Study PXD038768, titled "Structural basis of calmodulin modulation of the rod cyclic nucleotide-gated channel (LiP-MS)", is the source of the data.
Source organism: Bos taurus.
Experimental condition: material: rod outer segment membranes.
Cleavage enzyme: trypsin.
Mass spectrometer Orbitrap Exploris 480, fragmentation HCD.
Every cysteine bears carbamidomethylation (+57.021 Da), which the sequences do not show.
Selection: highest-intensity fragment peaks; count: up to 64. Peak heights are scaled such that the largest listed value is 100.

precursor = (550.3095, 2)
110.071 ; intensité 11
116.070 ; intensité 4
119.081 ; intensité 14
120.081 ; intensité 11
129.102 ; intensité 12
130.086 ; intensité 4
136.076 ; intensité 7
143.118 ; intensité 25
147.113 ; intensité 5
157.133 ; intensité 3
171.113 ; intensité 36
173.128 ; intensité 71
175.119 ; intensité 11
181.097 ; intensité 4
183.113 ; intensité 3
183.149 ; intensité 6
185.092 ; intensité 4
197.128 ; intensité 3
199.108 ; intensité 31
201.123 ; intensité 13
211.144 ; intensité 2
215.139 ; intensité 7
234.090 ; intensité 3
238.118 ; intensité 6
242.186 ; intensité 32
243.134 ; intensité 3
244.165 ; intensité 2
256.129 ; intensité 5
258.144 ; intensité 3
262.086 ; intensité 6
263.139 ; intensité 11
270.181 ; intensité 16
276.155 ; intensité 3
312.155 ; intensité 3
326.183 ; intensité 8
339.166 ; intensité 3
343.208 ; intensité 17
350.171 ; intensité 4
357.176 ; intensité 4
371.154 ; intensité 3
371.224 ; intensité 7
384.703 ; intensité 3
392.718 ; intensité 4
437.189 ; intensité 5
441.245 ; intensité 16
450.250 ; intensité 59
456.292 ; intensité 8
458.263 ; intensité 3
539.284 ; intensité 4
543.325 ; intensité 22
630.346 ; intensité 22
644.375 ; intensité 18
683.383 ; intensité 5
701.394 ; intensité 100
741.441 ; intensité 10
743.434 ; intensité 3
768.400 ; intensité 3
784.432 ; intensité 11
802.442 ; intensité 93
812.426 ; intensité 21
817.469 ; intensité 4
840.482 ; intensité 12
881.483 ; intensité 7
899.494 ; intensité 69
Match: SLPTGTSLPAR (confidence 99%)
Chemical formula: C47H82N14O16; Calculated mass: 1098.6033 Da; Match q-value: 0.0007; Protein match: SLC3A2 protein (SLC3A2, Q08DL0); Species: Bos taurus; Stretches of unproven order: S1-L2, P9-A10
Ion assignments:
ion	m/z
internal-PT-CO	171.113
a2	173.128
y1	175.119
internal-PT-H2O	181.097
b2-H2O	183.113
internal-LP-CO	183.149
internal-PT	199.108
b2	201.123
internal-LP	211.144
internal-PTG-H2O	238.118
internal-PTG	256.129
a3	270.181
y3-NH3	326.183
y3	343.208
internal-PTGT	357.176
y8-H2O++	392.718
y9-H2O++	441.245
y9++	450.250
y4	456.292
b6-H2O	539.284
y5	543.325
y6	644.375
y7-H2O	683.383
y7	701.394
y8-H2O	784.432
y8	802.442
y9-H2O	881.483
y9	899.494